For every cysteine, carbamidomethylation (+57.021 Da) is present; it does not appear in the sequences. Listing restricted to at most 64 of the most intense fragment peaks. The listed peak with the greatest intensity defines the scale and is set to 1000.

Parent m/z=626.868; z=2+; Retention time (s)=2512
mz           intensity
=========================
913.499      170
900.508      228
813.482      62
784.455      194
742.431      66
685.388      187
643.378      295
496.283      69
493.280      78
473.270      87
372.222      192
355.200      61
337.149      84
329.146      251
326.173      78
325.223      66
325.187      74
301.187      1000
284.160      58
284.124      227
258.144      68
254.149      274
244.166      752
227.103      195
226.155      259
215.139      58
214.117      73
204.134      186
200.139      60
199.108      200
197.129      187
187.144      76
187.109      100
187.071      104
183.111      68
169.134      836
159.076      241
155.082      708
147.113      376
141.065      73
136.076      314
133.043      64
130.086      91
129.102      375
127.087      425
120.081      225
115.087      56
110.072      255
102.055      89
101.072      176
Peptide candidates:
- VGPVSAVGLTAPGK (confident, 99%)
Bonds covered: 9 of 13 | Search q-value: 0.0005 | Protein: Tenascin-X (TNXB, P22105) | Organism: Homo sapiens | Order not shown by the fragments: V1-P3, A6-V7, G8-L9
Matched peaks:
129.102  a2
130.086  y1-17
147.113  y1
187.109  y2-17
204.134  y2
226.155  a3
254.149  b3
258.144  int. VSA
284.160  y3-17
301.187  y3
355.200  y4-17
372.222  y4
473.270  y5
493.280  b6-18
643.378  y7
813.482  y9
900.508  y10

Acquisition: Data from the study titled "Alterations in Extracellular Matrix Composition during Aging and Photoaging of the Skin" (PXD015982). The analysed material came from Homo sapiens. Recorded for this sample: material: skin, inner arm (sun-protected); extract: cellular fraction (NaCl/CHAPS). Digestion enzyme: trypsin. Instrument | LTQ Orbitrap Velos.